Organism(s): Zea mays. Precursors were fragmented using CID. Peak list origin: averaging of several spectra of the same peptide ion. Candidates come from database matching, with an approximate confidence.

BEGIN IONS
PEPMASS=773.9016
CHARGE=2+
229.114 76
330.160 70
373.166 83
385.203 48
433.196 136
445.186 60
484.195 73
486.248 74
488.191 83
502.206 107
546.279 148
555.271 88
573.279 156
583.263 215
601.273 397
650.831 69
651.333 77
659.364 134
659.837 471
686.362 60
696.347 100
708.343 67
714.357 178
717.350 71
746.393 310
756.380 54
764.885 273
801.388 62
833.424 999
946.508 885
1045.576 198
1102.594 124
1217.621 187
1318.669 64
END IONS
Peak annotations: 433.196 [y3 +EER]; 546.279 [y4 +L]; 659.364 [y5 +L]; 746.393 [y6 +S]; 833.424 [y7 +S]; 946.508 [y8 +I]; 1045.576 [y9 +V]; 1102.594 [y10 +G]; 1217.621 [y11 +N[Deamidated]]; 1318.669 [y12 +T]; 659.837 [y12²⁺]; 717.350 [y13²⁺ +D]; 229.114 [b2 +LD]; 330.160 [b3 +T]; 445.186 [b4 +N[Deamidated]]; 502.206 [b5 +G]; 601.273 [b6 +V]; 714.357 [b7 +I]; 801.388 [b8 +S]; 650.831 [y12-H2O²⁺]; 708.343 [y13-H2O²⁺]; 484.195 [b5-H2O]; 583.263 [b6-H2O]; 696.347 [b7-H2O]; 573.279 [a6]; 686.362 [a7]; 764.885 [p-H2O²⁺]; 373.166 [int(TN[Deamidated]GV)]; 385.203 [int(N[Deamidated]GVI)]; 651.333 [y12-H2O²⁺ 13C]
Best match: LDTN[Deamidated]GVISSLLEER
Conf.: confident
Modifications: deamidation on N4; Formula: C65H111N17O26; Theoretical neutral mass: 1545.7886 Da; Explained intensity: 95%; Backbone bonds with an ion: 11 of 13; Residues whose order the peaks leave open: E12-R14